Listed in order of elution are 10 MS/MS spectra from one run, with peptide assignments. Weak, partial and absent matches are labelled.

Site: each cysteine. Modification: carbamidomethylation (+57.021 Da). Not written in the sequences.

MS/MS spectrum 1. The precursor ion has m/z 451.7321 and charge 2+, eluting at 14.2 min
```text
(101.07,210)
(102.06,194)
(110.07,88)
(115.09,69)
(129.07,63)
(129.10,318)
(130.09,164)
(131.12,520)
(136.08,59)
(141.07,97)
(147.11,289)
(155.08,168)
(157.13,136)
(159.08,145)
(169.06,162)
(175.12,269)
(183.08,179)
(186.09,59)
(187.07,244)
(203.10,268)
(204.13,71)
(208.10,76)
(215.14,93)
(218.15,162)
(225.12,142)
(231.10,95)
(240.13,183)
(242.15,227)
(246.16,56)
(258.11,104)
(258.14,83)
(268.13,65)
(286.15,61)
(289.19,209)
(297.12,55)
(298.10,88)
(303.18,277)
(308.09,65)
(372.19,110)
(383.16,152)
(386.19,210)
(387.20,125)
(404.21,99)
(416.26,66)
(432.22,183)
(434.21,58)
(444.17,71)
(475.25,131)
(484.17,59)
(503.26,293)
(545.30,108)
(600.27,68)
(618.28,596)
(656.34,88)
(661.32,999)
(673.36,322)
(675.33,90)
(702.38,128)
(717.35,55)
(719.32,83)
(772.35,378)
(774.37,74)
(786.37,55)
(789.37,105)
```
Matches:
1. LQGEADAAK	99%
Bond coverage: 7 of 8
Species: Homo sapiens
Explained peaks: 101.07 = imm(Q), 102.06 = imm(E), 129.10 = y1-H2O, 130.09 = y1-NH3, 147.11 = y1, 218.15 = y2, 225.12 = b2-NH3, 242.15 = b2, 258.11 = internal GEA, 289.19 = y3, 386.19 = y8-H2O++, 404.21 = y4, 475.25 = y5, 661.32 = y7, 772.35 = y8-NH3, 789.37 = y8

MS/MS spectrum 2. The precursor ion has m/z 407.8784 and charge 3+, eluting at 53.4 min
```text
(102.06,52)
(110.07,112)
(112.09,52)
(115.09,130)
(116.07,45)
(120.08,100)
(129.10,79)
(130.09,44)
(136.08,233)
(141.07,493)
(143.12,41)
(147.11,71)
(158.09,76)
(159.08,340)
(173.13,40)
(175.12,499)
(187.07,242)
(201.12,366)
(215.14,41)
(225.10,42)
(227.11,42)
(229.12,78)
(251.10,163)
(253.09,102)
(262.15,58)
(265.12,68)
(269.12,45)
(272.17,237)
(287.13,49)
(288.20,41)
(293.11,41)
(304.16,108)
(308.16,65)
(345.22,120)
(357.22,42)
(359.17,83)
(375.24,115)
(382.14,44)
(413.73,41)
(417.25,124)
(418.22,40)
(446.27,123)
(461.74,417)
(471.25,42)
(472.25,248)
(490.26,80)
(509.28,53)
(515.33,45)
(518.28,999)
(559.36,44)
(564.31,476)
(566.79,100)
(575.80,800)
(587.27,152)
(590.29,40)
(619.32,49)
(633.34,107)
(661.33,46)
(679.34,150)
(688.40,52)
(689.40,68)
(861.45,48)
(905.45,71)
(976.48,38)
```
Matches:
1. ADLSRN(deam)FIER	99%
Bond coverage: 9 of 9
Species: Homo sapiens
Explained peaks: 102.06 = imm(E), 112.09 = imm(R-NH3), 120.08 = imm(F), 158.09 = y1-NH3, 159.08 = a2, 173.13 = internal LS-CO, 175.12 = y1, 187.07 = b2, 201.12 = internal LS, 229.12 = internal DL, 287.13 = y2-NH3, 304.16 = y2, 357.22 = internal LSR, 359.17 = internal SRN(deam), 417.25 = y3, 418.22 = y6++, 461.74 = y7++, 472.25 = internal DLSR, 509.28 = y8-H2O++, 518.28 = y8++, 564.31 = y4, 566.79 = y9-H2O++, 575.80 = y9++, 661.33 = y5-H2O, 679.34 = y5, 905.45 = y7-NH3
Further peaks fit a co-eluting peptide: DYDHEITGLR (3+), giving 288.20 = y2, 345.22 = y3, 446.27 = y4, 559.36 = y5, 688.40 = y6

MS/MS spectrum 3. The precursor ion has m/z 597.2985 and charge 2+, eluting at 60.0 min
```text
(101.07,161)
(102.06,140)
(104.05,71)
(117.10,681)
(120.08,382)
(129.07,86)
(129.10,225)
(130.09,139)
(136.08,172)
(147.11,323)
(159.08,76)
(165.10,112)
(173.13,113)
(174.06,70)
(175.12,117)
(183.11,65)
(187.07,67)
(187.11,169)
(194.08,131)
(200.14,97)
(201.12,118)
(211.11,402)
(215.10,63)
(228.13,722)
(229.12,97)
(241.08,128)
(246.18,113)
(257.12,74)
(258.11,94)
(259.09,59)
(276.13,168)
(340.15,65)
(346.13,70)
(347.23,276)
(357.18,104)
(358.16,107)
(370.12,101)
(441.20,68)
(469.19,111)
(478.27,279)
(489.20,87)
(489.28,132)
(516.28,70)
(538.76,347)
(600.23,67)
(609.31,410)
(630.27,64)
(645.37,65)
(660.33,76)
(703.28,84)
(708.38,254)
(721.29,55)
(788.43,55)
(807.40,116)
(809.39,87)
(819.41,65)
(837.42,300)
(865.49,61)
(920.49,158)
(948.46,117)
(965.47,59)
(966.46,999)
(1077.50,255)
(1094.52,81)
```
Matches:
1. VQEQ(deam)VMMTVK	99%
Bond coverage: 9 of 9
Species: Homo sapiens
Explained peaks: 101.07 = imm(Q), 102.06 = imm(E), 104.05 = imm(M), 129.10 = y1-H2O, 130.09 = y1-NH3, 147.11 = y1, 173.13 = internal TV-CO, 183.11 = internal TV-H2O, 200.14 = a2, 201.12 = internal TV, 211.11 = b2-NH3, 228.13 = b2, 229.12 = internal Q(deam)V, 241.08 = internal EQ(deam)-H2O, 246.18 = y2, 258.11 = internal QE, 259.09 = internal EQ(deam), 340.15 = b3-NH3, 347.23 = y3, 357.18 = b3, 358.16 = internal EQ(deam)V, 469.19 = b4-NH3, 478.27 = y4, 489.20 = internal EQ(deam)VM, 538.76 = y9-H2O++, 609.31 = y5, 708.38 = y6, 819.41 = y7-H2O, 837.42 = y7, 948.46 = y8-H2O, 966.46 = y8, 1077.50 = y9-NH3, 1094.52 = y9

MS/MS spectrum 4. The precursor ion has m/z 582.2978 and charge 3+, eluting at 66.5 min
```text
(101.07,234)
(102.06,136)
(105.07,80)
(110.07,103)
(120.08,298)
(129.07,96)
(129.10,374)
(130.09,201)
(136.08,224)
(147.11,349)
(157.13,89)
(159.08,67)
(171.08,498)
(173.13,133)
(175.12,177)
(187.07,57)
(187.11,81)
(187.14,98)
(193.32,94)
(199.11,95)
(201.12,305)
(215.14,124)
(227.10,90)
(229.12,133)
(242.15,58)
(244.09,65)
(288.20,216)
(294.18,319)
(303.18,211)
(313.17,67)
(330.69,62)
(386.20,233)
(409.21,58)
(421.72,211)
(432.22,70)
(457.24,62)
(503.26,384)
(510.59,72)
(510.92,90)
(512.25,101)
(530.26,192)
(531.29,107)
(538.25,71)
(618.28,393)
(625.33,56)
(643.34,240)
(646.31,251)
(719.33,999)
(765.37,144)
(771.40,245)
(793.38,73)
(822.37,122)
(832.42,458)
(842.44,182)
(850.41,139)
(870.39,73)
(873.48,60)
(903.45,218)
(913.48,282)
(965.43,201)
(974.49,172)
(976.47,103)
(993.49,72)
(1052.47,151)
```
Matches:
1. KQN(deam)ASLQAAITDAEQR	50%
2. KQ(deam)NASLQAAITDAEQR	50%
The site of the modification is ambiguous.
Species: Homo sapiens
Explained peaks (best match): 101.07 = imm(Q), 102.06 = imm(E), 120.08 = b2-H2O++, 159.08 = internal AS, 173.13 = internal SL-CO, 175.12 = y1, 187.07 = internal N(deam)A, 187.14 = internal IT-CO, 201.12 = internal SL, 215.14 = internal IT, 242.15 = internal LQ, 244.09 = internal QN(deam), 303.18 = y2, 313.17 = b6-H2O++, 386.20 = b7++, 421.72 = b8++, 432.22 = y3, 457.24 = b9++, 503.26 = y4, 512.25 = b5-H2O, 530.26 = b5, 618.28 = y5, 625.33 = b6-H2O, 643.34 = b6, 719.33 = y6, 771.40 = b7, 832.42 = y7, 842.44 = b8, 903.45 = y8, 913.48 = b9, 974.49 = y9

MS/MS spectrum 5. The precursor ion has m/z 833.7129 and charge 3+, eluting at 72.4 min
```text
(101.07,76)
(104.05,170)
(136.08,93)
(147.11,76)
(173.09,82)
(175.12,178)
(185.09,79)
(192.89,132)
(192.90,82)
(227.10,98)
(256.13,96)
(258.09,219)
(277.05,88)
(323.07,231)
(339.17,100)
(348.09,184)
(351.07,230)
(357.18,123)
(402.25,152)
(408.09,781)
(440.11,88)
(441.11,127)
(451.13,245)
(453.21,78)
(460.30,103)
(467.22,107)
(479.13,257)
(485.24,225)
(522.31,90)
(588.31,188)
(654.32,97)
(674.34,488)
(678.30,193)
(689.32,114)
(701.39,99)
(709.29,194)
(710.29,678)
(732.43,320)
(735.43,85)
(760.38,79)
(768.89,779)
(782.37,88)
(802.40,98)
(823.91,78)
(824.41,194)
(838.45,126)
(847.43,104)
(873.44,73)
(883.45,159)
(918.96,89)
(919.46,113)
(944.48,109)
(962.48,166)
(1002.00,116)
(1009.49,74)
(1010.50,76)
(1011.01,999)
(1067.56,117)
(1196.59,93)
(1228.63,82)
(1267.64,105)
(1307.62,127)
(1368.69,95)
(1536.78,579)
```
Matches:
1. (carb)-M(ox)CGAPSATQPATAETQHIADQVR	99%
Bond coverage: 14 of 22
Species: Homo sapiens
Explained peaks: 101.07 = imm(Q), 104.05 = imm(M), 175.12 = y1, 256.13 = internal APS, 357.18 = internal PSAT, 402.25 = y3, 485.24 = internal PSATQ, 588.31 = y5, 701.39 = y6, 760.38 = y14-NH3++, 768.89 = y14++, 823.91 = y15-H2O++, 824.41 = y15-NH3++, 838.45 = y7, 883.45 = y16++, 918.96 = y17++, 919.46 = y17++ iso1, 962.48 = y18++, 1002.00 = y19-H2O++, 1011.01 = y19++, 1067.56 = y9, 1196.59 = y10, 1267.64 = y11, 1368.69 = y12, 1536.78 = y14

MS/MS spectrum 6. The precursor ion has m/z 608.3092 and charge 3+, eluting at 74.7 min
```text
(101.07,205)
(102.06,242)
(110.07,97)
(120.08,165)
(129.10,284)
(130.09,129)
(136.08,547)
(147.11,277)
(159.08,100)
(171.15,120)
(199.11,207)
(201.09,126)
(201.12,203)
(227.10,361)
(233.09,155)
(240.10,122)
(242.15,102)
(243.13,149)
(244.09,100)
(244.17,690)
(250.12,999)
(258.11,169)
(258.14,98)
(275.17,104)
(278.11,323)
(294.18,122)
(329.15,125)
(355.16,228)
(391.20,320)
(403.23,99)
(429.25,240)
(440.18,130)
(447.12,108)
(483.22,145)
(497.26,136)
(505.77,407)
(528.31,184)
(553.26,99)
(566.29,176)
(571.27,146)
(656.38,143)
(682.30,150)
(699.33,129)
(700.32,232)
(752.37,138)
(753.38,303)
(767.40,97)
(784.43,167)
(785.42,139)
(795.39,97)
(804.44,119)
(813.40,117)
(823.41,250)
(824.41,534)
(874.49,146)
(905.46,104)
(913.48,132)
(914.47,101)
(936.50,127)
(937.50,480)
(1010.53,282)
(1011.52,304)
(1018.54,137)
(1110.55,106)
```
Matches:
1. QEAQ(deam)LELPEQQVGQPK	99%
Bond coverage: 12 of 15
Species: Homo sapiens
Explained peaks: 101.07 = a1, 102.06 = imm(E), 129.10 = y1-H2O, 130.09 = y1-NH3, 147.11 = y1, 240.10 = b2-H2O, 244.17 = y2, 258.11 = b2, 329.15 = b3, 355.16 = internal PEQ, 429.25 = y4, 440.18 = b4-H2O, 483.22 = internal PEQQ, 497.26 = y9-NH3++, 505.77 = y9++, 528.31 = y5, 553.26 = b5-H2O, 571.27 = b5, 656.38 = y6, 682.30 = b6-H2O, 700.32 = b6, 784.43 = y7, 795.39 = b7-H2O, 813.40 = b7, 913.48 = y8, 1010.53 = y9

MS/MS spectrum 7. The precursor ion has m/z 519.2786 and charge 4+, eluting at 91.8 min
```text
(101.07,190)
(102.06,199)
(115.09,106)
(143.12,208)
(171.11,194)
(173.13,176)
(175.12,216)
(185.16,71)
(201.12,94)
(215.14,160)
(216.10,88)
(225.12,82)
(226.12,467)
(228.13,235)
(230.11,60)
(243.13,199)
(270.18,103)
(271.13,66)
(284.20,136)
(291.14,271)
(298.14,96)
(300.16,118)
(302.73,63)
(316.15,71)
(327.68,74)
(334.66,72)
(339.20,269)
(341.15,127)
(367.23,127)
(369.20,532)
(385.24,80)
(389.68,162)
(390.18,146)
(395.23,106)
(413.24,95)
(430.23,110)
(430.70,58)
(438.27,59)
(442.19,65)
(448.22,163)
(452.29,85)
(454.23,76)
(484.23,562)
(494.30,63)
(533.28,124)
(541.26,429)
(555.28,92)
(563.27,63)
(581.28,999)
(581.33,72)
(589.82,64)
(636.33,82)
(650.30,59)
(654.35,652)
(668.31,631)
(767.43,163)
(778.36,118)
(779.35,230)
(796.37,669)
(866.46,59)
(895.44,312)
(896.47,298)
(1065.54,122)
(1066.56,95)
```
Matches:
1. VTDPQLLELGLVQSPDGHR	99%
Bond coverage: 14 of 18
Species: Homo sapiens
Explained peaks: 101.07 = imm(Q), 102.06 = imm(E), 143.12 = internal LG-CO, 171.11 = internal LG, 173.13 = a2, 175.12 = y1, 201.12 = b2, 215.14 = internal LE-CO, 216.10 = internal QS, 225.12 = internal LE-H2O, 226.12 = internal PQ, 228.13 = internal VQ, 243.13 = internal LE, 270.18 = internal GLV, 284.20 = internal LGL, 291.14 = y5++, 298.14 = b3-H2O, 300.16 = internal ELG, 316.15 = b3, 334.66 = y6++, 339.20 = internal PQL, 341.15 = internal DPQ, 369.20 = y3, 389.68 = y7-H2O++, 390.18 = y7-NH3++, 413.24 = internal LELG, 442.19 = internal TDPQ, 448.22 = y8++, 452.29 = internal PQLL, 454.23 = internal DPQL, 484.23 = y4, 533.28 = y10++, 541.26 = b5, 563.27 = y5-H2O, 581.28 = y5, 581.33 = internal PQLLE, 589.82 = y11++, 636.33 = b6-H2O, 650.30 = y6-H2O, 654.35 = b6, 668.31 = y6, 767.43 = b7, 778.36 = y7-H2O, 779.35 = y7-NH3, 796.37 = y7, 895.44 = y8, 896.47 = b8, 1065.54 = y10

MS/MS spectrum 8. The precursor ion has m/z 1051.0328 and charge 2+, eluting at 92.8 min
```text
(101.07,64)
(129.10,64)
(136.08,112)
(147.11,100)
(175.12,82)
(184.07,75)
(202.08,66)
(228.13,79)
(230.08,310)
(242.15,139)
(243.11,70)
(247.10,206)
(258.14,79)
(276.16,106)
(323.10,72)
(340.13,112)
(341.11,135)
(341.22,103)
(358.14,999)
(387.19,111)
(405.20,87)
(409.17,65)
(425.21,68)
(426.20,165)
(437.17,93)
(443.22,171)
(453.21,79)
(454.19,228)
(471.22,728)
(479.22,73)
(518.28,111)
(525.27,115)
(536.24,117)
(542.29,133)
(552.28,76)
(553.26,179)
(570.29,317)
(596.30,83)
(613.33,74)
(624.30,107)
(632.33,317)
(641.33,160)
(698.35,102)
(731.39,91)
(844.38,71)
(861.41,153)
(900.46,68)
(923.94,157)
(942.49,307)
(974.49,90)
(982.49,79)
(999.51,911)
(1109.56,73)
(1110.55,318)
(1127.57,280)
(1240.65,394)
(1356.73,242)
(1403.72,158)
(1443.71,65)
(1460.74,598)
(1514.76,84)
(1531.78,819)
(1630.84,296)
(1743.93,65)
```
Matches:
1. NN(deam)QLVAGYLQGPNVNLEEK	95%
Bond coverage: 16 of 18
Species: Homo sapiens
Explained peaks: 101.07 = imm(Q), 129.10 = y1-H2O, 136.08 = imm(Y), 147.11 = y1, 202.08 = a2, 228.13 = internal NL, 230.08 = b2, 242.15 = internal QL, 258.14 = y2-H2O, 276.16 = y2, 340.13 = b3-H2O, 341.11 = b3-NH3, 341.22 = internal QLV, 358.14 = b3, 387.19 = y3-H2O, 405.20 = y3, 425.21 = internal PNVN, 443.22 = a4, 453.21 = b4-H2O, 454.19 = b4-NH3, 471.22 = b4, 518.28 = y4, 542.29 = a5, 552.28 = b5-H2O, 553.26 = b5-NH3, 570.29 = b5, 613.33 = a6, 624.30 = b6-NH3, 632.33 = y5, 641.33 = b6, 698.35 = b7, 731.39 = y6, 844.38 = b8-NH3, 861.41 = b8, 942.49 = y8, 974.49 = b9, 982.49 = y9-NH3, 999.51 = y9, 1109.56 = y10-H2O, 1110.55 = y10-NH3, 1127.57 = y10, 1240.65 = y11, 1403.72 = y12, 1443.71 = y13-NH3, 1460.74 = y13, 1514.76 = y14-NH3, 1531.78 = y14, 1630.84 = y15, 1743.93 = y16

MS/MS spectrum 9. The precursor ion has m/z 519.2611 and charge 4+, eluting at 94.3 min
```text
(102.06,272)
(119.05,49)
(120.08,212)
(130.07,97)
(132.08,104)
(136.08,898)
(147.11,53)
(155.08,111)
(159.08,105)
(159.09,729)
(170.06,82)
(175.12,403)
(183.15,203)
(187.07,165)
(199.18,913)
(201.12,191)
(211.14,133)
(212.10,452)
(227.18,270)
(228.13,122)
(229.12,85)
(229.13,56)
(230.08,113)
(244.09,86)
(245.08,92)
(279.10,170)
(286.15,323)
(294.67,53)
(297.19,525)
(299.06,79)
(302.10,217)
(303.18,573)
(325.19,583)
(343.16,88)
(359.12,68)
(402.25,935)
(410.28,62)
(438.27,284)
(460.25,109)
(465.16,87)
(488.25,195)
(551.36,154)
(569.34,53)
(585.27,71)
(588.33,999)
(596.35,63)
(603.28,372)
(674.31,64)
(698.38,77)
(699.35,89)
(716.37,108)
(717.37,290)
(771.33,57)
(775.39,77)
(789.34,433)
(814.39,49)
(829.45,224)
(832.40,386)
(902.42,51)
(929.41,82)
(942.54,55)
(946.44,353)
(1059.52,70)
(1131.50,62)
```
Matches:
1. IIPGGIYDADLNDEWVQR	70%
2. IIPGGIYN(deam)ADLNDEWVQR	20%
The evidence is split between these peptides.
Explained peaks (best match): 102.06 = imm(E), 136.08 = imm(Y), 155.08 = internal PG, 159.08 = internal DA-CO, 159.09 = imm(W), 175.12 = y1, 183.15 = internal IP-CO, 187.07 = internal DA, 199.18 = a2, 201.12 = internal DL-CO, 211.14 = internal IP, 212.10 = internal PGG, 227.18 = b2, 228.13 = internal LN, 229.12 = internal DL, 230.08 = internal ND, 245.08 = internal DE, 279.10 = internal YD, 286.15 = y2-NH3, 294.67 = y4++, 302.10 = internal DAD, 303.18 = y2, 325.19 = internal IPGG, 343.16 = internal DLN, 359.12 = internal NDE, 402.25 = y3, 410.28 = a5, 438.27 = b5, 465.16 = internal YDAD, 488.25 = internal PGGIY, 551.36 = b6, 588.33 = y4, 603.28 = internal PGGIYD, 699.35 = y5-H2O, 717.37 = y5, 814.39 = y6-H2O, 829.45 = b8, 832.40 = y6, 929.41 = y7-NH3, 946.44 = y7, 1059.52 = y8

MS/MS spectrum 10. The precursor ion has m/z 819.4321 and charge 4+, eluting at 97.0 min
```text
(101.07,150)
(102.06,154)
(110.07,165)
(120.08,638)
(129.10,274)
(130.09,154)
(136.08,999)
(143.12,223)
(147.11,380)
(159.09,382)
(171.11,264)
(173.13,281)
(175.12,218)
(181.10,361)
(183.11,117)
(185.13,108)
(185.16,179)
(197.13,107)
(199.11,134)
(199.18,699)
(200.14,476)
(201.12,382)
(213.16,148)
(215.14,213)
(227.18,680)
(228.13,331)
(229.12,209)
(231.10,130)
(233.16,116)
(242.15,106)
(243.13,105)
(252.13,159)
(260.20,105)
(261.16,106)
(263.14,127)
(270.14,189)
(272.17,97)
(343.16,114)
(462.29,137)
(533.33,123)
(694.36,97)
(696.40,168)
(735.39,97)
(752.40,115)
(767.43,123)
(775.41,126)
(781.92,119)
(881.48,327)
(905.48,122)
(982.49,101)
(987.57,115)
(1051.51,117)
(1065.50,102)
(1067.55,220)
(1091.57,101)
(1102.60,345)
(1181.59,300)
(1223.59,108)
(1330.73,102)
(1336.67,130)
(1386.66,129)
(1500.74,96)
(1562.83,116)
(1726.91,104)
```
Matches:
1. LLLSEVDSHPLSSLAYPTAVNWNAYATTIK	90%
Bond coverage: 13 of 29
Species: Homo sapiens
Explained peaks: 102.06 = imm(E), 110.07 = imm(H), 129.10 = y1-H2O, 130.09 = y1-NH3, 136.08 = imm(Y), 143.12 = internal AV-CO, 147.11 = y1, 159.09 = imm(W), 171.11 = internal AV, 173.13 = internal LS-CO, 181.10 = internal PT-H2O, 183.11 = internal LS-H2O, 185.13 = internal LA, 197.13 = internal TI-H2O, 199.11 = internal PT, 199.18 = a2, 201.12 = internal LS, 215.14 = internal TI, 227.18 = b2, 229.12 = internal EV, 252.13 = internal PTA-H2O, 260.20 = y2, 270.14 = internal PTA, 462.29 = y4, 533.33 = y5, 696.40 = y6, 767.43 = y7, 775.41 = y14++, 781.92 = b15++, 881.48 = y8, 1067.55 = y9, 1091.57 = b10, 1181.59 = y10, 1562.83 = b15

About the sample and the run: The sample was sourced from Homo sapiens. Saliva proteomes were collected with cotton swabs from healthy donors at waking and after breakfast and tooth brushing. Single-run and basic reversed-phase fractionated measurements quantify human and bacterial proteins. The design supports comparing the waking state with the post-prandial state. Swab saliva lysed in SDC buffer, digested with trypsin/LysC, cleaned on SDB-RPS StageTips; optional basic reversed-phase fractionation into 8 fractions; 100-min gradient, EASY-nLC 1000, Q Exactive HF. Experimental condition: material: saliva; clinical group: healthy; fraction: 8. Digested with trypsin. Acquired with HCD fragmentation.